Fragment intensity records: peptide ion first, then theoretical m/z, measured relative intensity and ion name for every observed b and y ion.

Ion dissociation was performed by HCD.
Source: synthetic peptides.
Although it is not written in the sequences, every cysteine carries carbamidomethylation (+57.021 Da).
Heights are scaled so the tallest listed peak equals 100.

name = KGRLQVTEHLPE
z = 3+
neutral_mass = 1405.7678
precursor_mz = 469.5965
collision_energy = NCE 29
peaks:
peak 912.526 4 b8
peak 639.844 3 y11++
peak 581.838 38 b10++
peak 525.296 48 b9++
peak 456.767 3 b8++
peak 358.197 4 y3
peak 245.113 100 y2
peak 148.060 5 y1

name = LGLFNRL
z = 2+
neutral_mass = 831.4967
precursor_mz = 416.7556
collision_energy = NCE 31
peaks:
peak 719.420 100 y6
peak 662.398 27 y5
peak 549.314 70 y4
peak 402.246 19 y3
peak 288.203 2 y2
peak 284.197 1 b3
peak 171.113 12 b2
peak 132.102 2 y1

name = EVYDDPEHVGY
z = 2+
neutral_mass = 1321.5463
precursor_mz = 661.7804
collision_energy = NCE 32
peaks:
peak 1094.443 39 y9
peak 931.379 40 y8
peak 816.352 37 y7
peak 701.325 100 y6
peak 604.273 7 y5
peak 547.725 4 y9++
peak 475.230 52 y4
peak 351.166 3 y6++
peak 338.171 4 y3
peak 239.103 16 y2
peak 229.118 46 b2
peak 182.081 32 y1

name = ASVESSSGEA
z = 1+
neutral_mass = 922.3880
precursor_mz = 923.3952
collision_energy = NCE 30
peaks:
peak 834.348 25 b9
peak 666.258 33 y7
peak 537.215 35 y6
peak 474.219 59 b5
peak 450.183 33 y5
peak 387.187 100 b4
peak 363.151 42 y4
peak 276.119 22 y3
peak 258.145 23 b3
peak 159.076 19 b2

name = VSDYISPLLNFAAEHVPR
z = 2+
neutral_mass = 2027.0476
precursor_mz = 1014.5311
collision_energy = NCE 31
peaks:
peak 1563.864 9 y14
peak 1450.780 80 y13
peak 1363.748 100 y12
peak 1266.695 9 y11
peak 1153.611 19 y10
peak 1040.527 39 y9
peak 927.475 13 b17++
peak 926.484 41 y8
peak 779.416 17 y7
peak 725.894 20 y13++
peak 708.379 10 y6
peak 682.378 20 y12++
peak 665.314 10 b6
peak 637.342 10 y5
peak 508.299 11 y4
peak 465.198 27 b4
peak 302.135 36 b3
peak 272.172 36 y2
peak 175.119 24 y1